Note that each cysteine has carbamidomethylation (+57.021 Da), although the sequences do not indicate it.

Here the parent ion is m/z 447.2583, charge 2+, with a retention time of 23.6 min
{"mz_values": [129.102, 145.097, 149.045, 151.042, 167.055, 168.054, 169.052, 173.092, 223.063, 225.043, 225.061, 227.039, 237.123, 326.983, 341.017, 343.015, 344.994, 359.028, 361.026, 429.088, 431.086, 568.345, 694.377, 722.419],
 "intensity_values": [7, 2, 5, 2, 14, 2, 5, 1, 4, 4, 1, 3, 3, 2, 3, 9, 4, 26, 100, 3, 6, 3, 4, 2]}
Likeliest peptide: AKFELASK
Est. probability: 60%
Other contenders: nothing close
Observed mass: 892.502 Da
Interpreted peaks:
y6	694.38
y1-H2O	129.10

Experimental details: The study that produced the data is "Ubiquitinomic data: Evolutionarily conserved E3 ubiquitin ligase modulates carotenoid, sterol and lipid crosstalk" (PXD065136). This one is from Phaffia rhodozyma. Recorded for this sample: strain: CBS 6938; material: cells; time: 12 h culture; extract: K-ε-GG ubiquitin remnant peptide enrichment. Digested with trypsin. Instrument: Q Exactive HF-X; fragmentation: HCD.